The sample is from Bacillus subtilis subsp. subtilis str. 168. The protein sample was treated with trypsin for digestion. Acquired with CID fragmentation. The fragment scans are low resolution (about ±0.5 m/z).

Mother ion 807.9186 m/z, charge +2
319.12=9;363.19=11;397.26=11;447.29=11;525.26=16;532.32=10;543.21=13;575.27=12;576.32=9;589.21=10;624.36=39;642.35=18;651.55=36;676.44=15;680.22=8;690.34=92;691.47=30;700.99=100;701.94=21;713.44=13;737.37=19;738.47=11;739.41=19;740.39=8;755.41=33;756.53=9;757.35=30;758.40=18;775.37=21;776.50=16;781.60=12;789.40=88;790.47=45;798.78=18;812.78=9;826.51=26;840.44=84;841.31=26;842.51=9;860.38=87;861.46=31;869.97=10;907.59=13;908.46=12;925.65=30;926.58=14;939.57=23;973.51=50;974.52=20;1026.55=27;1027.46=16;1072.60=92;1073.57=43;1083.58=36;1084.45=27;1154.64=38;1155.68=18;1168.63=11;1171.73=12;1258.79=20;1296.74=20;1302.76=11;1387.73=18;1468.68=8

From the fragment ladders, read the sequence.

The precursor has m/z 807.9186 and charge 2+, which gives a neutral mass of 1613.823 Da.

Reading the y ions from the C-terminus, with water plus a proton (19.018) as the start:
y(n) 319.12: +300.10 = perhaps H + Y, or N + W (order unknown)
y(n) 447.29: +128.17 = perhaps K/Q, or A + G (order unknown)
y(n) 575.27: +127.98 = K/Q
y(n) 690.34: +115.07 = D
y(n) 789.40: +99.06 = V
y(n) 860.38: +70.98 = A
y(n) 973.51: +113.13 = L/I
y(n) 1072.60: +99.09 = V
y(n) 1171.73: +99.13 = V
y(n) 1258.79: +87.06 = S
y(n) 1387.73: +128.94 = E
From: last y ion; to: whole peptide (MH+); difference: 227.10 = perhaps A + R, or K/Q + V, or L/I + N (order unknown)

With a proton (1.007) as the starting point, the b ladder from the N-terminus reads:
b(n) 543.21: +542.20 = a gap, left open
b(n) 642.35: +99.14 = V
b(n) 755.41: +113.06 = L/I
b(n) 826.51: +71.10 = A
b(n) 925.65: +99.14 = V
b(n) 1168.63: +242.98 = perhaps D + K/Q, or E + N, or G + W, or R + S (order unknown)
b(n) 1296.74: +128.11 = perhaps K/Q, or A + G (order unknown)
b(n) 1468.68: +171.94 = perhaps A + T, or D + G (order unknown)
Final b -> MH+ less water: 128.14 = K/Q

That gives {227.10}ESVVLAVD(K/Q){128.11}{171.94}(K/Q); these steps do not settle the rest. Read L as L or I.

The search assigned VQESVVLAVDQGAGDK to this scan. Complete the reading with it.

227.10: VQ, 227.127 by calculation
128.11: GA, 128.059 by calculation
171.94: GD, 172.048 by calculation
The whole peptide comes to 1613.826 Da, against 1613.823 measured.

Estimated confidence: near certain
Peaks accounted for:
- y3, 319.12
- y5, 447.29
- b5-H2O, 525.26
- b5, 543.21
- y6, 575.27
- b6-H2O, 624.36
- b6, 642.35
- y7, 690.34
- y7 M+1, 691.47
- b7-H2O, 737.37
- b7, 755.41
- b7 M+1, 756.53
- y8, 789.40
- y8 M+1, 790.47
- b8, 826.51
- y9, 860.38
- y9 M+1, 861.46
- b9-H2O, 907.59
- b9, 925.65
- b9 M+1, 926.58
- y10, 973.51
- y10 M+1, 974.52
- y11, 1072.60
- y11 M+1, 1073.57
- y12-NH3, 1154.64
- y12-NH3 M+1, 1155.68
- b11, 1168.63
- y12, 1171.73
- y13, 1258.79
- b13, 1296.74
- y14, 1387.73
- b15, 1468.68